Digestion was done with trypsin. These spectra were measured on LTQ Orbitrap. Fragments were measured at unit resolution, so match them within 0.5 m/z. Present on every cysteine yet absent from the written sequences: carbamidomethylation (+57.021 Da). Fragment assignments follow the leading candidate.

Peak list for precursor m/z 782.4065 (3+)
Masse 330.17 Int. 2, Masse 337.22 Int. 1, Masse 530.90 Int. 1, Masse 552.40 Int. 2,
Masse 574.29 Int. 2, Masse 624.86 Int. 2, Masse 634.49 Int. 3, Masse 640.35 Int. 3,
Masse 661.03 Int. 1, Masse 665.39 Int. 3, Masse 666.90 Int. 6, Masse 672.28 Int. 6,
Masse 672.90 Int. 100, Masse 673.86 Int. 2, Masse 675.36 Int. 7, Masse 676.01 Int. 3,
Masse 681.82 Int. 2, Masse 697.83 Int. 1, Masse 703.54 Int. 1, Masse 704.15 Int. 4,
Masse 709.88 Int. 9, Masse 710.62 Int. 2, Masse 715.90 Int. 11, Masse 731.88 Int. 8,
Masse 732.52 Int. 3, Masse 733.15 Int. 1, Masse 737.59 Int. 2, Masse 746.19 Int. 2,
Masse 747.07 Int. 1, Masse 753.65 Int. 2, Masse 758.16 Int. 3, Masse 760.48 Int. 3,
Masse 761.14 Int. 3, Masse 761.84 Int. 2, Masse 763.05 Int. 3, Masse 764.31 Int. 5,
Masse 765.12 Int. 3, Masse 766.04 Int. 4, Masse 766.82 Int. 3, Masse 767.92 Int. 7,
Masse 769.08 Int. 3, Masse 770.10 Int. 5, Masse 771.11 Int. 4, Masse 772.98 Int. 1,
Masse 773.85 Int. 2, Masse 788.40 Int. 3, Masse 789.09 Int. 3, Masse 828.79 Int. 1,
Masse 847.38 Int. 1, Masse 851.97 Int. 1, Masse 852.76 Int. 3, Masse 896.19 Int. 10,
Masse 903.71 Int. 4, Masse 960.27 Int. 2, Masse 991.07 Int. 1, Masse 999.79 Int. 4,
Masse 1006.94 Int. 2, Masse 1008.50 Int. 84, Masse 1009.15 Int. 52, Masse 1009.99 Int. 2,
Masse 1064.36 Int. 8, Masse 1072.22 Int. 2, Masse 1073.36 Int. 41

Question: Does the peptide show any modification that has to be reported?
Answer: Yes, this peptide has a heavy SILAC label on K22.

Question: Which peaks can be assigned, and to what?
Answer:
ion	m/z
y13++	675.36
y14++	731.88
y15++	788.40
y17++	896.19
y19++	1008.50
y19+++	672.90
y20++	1073.36
y20+++	715.90
b3+	330.17
y20-H2O+++	709.88
y20-H2O++ or y20-NH3++	1064.36

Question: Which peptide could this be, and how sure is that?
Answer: SIEPQSQIITTSSNHSNALSPK(+6.02) - confident

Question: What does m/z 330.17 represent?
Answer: m/z 330.17 is b3+: the first 3 residues (SIE), charge 1+.